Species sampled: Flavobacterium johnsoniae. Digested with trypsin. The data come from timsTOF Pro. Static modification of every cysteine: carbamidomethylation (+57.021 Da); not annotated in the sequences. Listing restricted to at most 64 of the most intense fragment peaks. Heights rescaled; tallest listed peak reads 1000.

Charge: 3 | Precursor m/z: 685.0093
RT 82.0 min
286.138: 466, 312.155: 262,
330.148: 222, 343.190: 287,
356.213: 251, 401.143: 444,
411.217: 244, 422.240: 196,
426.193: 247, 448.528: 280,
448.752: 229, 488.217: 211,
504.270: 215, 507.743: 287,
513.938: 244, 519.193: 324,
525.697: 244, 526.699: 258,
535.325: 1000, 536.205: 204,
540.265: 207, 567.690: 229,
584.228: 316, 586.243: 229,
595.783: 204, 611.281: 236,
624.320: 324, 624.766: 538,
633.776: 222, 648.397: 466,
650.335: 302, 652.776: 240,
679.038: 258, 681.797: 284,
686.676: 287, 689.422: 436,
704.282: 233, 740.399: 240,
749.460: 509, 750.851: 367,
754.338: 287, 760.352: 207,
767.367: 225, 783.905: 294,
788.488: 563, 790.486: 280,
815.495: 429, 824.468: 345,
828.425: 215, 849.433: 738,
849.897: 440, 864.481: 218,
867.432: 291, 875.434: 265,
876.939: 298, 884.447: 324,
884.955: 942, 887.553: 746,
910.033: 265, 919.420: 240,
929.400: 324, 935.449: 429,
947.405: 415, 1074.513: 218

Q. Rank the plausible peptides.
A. N[+0.9840]GIAMSEKDIEDTILAFGK (0.98)

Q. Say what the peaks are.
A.
535.325: y5
749.460: y7
286.138: b3
648.397: y6
947.405: b9
750.851: b14-H2O^2+
884.447: y16^2+
929.400: b9-H2O
875.434: y16-H2O^2+
652.776: b12^2+
919.420: a9
704.282: b7
864.481: y8
488.217: b5
422.240: y4

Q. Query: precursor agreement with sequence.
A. Since the calculated m/z is 685.0101, the error works out to -1.2 ppm.

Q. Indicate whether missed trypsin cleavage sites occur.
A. The count is 1, after K8.

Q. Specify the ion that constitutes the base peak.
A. m/z 535.325 is identified as y5, representing the last 5 residues (LAFGK), charge 1+.

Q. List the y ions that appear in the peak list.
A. y4, y5, y6, y7, y8 and y16.